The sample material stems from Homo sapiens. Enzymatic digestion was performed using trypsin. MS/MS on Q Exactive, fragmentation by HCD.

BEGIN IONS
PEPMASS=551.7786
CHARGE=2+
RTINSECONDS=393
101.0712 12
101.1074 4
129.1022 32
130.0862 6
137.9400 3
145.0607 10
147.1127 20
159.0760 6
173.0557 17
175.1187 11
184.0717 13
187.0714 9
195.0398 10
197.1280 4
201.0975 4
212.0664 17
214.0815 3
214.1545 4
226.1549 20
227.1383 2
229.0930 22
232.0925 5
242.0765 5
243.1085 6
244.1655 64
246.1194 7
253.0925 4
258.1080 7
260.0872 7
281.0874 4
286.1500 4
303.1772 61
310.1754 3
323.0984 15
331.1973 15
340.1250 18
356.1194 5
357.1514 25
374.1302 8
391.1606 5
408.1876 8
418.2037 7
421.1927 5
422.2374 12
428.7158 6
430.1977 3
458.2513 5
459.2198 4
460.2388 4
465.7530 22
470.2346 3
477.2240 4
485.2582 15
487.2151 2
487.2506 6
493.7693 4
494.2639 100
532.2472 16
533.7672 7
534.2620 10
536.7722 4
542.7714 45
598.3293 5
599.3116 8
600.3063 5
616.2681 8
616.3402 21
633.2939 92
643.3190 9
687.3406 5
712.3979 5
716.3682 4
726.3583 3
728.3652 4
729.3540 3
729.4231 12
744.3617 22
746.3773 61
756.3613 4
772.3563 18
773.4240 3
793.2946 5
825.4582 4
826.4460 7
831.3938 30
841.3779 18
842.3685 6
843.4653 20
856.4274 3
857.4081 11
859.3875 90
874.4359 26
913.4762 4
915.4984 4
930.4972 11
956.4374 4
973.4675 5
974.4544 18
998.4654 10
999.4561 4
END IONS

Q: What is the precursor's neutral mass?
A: 1101.543 Da, which is the difference m/z − 1.00728 multiplied by 2.

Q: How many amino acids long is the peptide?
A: Residue count: 10.

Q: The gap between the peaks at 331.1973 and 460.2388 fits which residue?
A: Observed 129.0415, residue mass 129.0426, matched to glutamate (E).

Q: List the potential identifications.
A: DGSNIRESPK
Confidence: almost certain

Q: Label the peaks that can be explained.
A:
ion	m/z
imm(K)	101.1074
y1-18	129.1022
y1-17	130.0862
a2	145.0607
y1	147.1127
b2	173.0557
y2-18	226.1549
y2-17	227.1383
a3	232.0925
b3-18	242.0765
y2	244.1655
b3	260.0872
int. RE	286.1500
y3	331.1973
b4-18	356.1194
b4	374.1302
b8-18^2	421.1927
y7^2	422.2374
b8^2	430.1977
a5	459.2198
y4	460.2388
y8^2	465.7530
int. RESP	470.2346
y9-18^2	485.2582
b5	487.2151
y9^2	494.2639
p-18^2	542.7714
y5-18	598.3293
y5-17	599.3116
y5	616.3402
b6	643.3190
y6-17	712.3979
y6	729.4231
a7	744.3617
b7	772.3563
y7-18	825.4582
y7-17	826.4460
a8	831.3938
b8-18	841.3779
b8-17	842.3685
y7	843.4653
b8	859.3875
y8-17	913.4762
y8	930.4972
b9	956.4374

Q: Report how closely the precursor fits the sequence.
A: Theoretical m/z 551.7780; mass error +1.1 ppm.

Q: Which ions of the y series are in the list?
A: y1, y2, y3, y4, y5, y6, y7, y8 and y9.